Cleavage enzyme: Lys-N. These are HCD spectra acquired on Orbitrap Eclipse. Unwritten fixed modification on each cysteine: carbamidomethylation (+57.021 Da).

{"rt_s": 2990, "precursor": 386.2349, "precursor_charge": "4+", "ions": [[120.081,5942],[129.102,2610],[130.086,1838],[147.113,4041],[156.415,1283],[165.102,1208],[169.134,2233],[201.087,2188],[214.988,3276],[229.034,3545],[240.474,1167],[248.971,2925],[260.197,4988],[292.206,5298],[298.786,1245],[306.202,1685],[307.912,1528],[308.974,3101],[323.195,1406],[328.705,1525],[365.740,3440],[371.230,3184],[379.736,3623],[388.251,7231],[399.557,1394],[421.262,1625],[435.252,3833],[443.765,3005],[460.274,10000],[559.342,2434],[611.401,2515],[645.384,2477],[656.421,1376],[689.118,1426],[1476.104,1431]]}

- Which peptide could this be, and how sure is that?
  KRNVIFQPVAELK - 0.99

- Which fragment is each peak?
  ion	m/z
y1 +K	147.11
y2 +L	260.20
y4 +AE	460.27
y5 +V	559.34
y6++ +P	328.71
b5	611.40
b5++	306.20
b6++ +F	379.74
b7++ +Q	443.77
y1-H2O	129.10
y1-NH3	130.09
y3-H2O	371.23
b7-NH3++	435.25
int(AE)	201.09
immonium F	120.08

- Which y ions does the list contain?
  y1, y2, y4, y5 and y6.

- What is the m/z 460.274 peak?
  That peak, m/z 460.274, is y4: the last 4 residues (AELK), charge 1+.